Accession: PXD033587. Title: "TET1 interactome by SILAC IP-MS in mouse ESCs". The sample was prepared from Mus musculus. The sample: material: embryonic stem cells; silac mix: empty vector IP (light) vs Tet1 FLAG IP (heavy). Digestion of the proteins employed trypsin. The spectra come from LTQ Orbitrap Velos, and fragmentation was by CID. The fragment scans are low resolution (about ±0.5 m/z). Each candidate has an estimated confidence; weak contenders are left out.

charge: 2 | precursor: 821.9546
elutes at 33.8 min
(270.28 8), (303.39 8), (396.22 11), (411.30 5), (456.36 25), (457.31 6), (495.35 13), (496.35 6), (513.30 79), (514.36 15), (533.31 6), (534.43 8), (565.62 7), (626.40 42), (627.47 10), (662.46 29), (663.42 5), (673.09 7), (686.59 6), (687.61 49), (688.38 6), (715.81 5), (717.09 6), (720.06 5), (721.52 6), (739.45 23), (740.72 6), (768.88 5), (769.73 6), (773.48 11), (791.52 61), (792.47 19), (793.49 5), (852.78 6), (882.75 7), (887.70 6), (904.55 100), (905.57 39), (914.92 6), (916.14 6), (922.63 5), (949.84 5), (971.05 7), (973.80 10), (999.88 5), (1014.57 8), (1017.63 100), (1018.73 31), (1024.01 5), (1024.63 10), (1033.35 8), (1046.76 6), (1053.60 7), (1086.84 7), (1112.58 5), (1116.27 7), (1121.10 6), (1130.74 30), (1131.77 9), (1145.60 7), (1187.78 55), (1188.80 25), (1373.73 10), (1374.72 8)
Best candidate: [+27.9949]-QLWGLLIEETEKR
Probability: 90%
Other contenders: none
Mods: formylation on the N-terminus
Calculated monoisotopic mass: 1641.8726 Da
Precursor error: +13.4 ppm
Protein's organism: Mus musculus
Neutral mass: 1641.895 Da
Order not fixed by the main ion series: Q1-L2, T10-E11, K12-R13
Peaks accounted for: b2 at 270.28; y2 at 303.39; y6(2+) at 396.22; b3 at 456.36; b3 13C at 457.31; b4-H2O at 495.35; b4 at 513.30; b4 13C at 514.36; y4 at 533.31; b5 at 626.40; b5 13C at 627.47; y5 at 662.46; y5 13C at 663.42; y11(2+) at 687.61; b6-H2O at 721.52; b6 at 739.45; y6-H2O at 773.48; y6 at 791.52; y6 13C at 792.47; y7 at 904.55; y7 13C at 905.57; y8 at 1017.63; y8 13C at 1018.73; y9 at 1130.74; y9 13C at 1131.77; y10 at 1187.78; y10 13C at 1188.80; y11 at 1373.73; y11 13C at 1374.72